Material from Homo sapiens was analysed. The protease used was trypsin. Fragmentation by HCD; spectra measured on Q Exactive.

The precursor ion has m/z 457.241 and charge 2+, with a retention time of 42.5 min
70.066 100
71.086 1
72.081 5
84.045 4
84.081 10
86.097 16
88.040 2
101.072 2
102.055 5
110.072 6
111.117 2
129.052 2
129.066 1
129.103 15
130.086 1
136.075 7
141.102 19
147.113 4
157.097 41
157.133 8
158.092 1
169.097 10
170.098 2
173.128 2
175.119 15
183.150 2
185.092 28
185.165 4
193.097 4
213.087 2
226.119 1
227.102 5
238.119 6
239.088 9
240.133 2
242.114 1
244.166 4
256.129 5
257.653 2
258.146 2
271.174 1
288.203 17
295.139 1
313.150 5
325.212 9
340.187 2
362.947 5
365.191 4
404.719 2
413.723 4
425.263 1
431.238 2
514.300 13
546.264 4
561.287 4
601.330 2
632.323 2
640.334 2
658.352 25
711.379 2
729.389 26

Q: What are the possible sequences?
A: SPAGSPELR (secure)

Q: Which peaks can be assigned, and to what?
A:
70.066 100 immonium P
71.086 1 ?
72.081 5 ?
84.045 4 immonium E-H2O
84.081 10 ?
86.097 16 immonium L/I
88.040 2 ?
101.072 2 int. AG-CO
102.055 5 immonium E
110.072 6 ?
111.117 2 ?
129.052 2 ?
129.066 1 int. AG
129.103 15 ?
130.086 1 ?
136.075 7 ?
141.102 19 int. PA-CO
147.113 4 ?
157.097 41 a2
157.133 8 ?
158.092 1 y1-NH3
169.097 10 int. PA
170.098 2 ?
173.128 2 ?
175.119 15 y1
183.150 2 ?
185.092 28 b2
185.165 4 ?
193.097 4 ?
213.087 2 ?
226.119 1 int. PAG
227.102 5 int. PE
238.119 6 b3-H2O
239.088 9 ?
240.133 2 ?
242.114 1 int. GSP
244.166 4 ?
256.129 5 b3
257.653 2 y4^2
258.146 2 ?
271.174 1 y2-NH3
288.203 17 y2
295.139 1 b4-H2O
313.150 5 b4
325.212 9 ?
340.187 2 int. PEL
362.947 5 ?
365.191 4 ?
404.719 2 y8-H2O^2
413.723 4 y8^2
425.263 1 ?
431.238 2 ?
514.300 13 y4
546.264 4 ?
561.287 4 ?
601.330 2 y5
632.323 2 ?
640.334 2 y6-H2O
658.352 25 y6
711.379 2 y7-H2O
729.389 26 y7

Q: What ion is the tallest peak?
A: At m/z 70.066 the ion is immonium P, which denotes the immonium ion of proline.

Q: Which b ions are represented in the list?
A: b2, b3 and b4.

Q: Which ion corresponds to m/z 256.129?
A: It is b3 at m/z 256.129: the first 3 residues (SPA), charge 1+.